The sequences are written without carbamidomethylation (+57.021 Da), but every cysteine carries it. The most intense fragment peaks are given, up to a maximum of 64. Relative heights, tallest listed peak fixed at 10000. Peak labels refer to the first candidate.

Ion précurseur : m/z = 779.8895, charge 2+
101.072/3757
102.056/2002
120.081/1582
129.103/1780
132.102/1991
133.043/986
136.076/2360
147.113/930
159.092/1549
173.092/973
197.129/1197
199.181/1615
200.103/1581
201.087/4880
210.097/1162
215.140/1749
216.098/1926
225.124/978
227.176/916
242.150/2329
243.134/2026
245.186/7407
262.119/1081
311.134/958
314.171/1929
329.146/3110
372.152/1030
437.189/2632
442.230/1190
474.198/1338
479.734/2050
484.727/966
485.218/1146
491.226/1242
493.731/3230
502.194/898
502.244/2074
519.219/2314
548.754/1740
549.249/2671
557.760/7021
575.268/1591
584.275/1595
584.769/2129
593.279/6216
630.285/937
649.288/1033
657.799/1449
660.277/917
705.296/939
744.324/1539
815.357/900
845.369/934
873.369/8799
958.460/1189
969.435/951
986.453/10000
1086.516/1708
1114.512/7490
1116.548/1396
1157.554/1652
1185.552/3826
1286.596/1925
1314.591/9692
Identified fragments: [(101.07, "immonium Q"), (102.06, "immonium E"), (132.10, "y1"), (173.09, "AE-CO internal"), (200.10, "QA internal"), (201.09, "AE internal"), (215.14, "EL-CO internal"), (216.10, "b2"), (225.12, "EL-H2O internal"), (227.18, "y2-H2O"), (242.15, "LQ internal"), (243.13, "EL internal"), (245.19, "y2"), (311.13, "QAE-H2O internal"), (314.17, "AEL internal"), (329.15, "QAE internal"), (437.19, "b7++"), (442.23, "ELQA internal"), (484.73, "b8-H2O++"), (485.22, "b8-NH3++"), (493.73, "b8++"), (548.75, "b9-H2O++"), (549.25, "b9-NH3++"), (557.76, "b9++"), (584.28, "b10-H2O++"), (584.77, "b10-NH3++"), (593.28, "b10++"), (630.29, "b5"), (649.29, "b11-NH3++"), (657.80, "b11++"), (744.32, "b6"), (845.37, "a7"), (873.37, "b7"), (958.46, "a8"), (969.44, "b8-NH3"), (986.45, "b8"), (1086.52, "a9"), (1114.51, "b9"), (1157.55, "a10"), (1185.55, "b10"), (1286.60, "a11"), (1314.59, "b11")]
Top candidate: SQERENELQAELL (0.99)
Chemical formula: C64H107N19O26 | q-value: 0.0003 | Termini: one end was not made by the enzyme

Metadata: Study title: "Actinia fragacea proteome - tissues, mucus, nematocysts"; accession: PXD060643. Taxon: Actinia fragacea. Sample conditions: extract: SDT buffer protein extract, trypsin digest. The proteins underwent trypsin digestion. The instrument in this experiment was Q Exactive HF; ions were fragmented by HCD.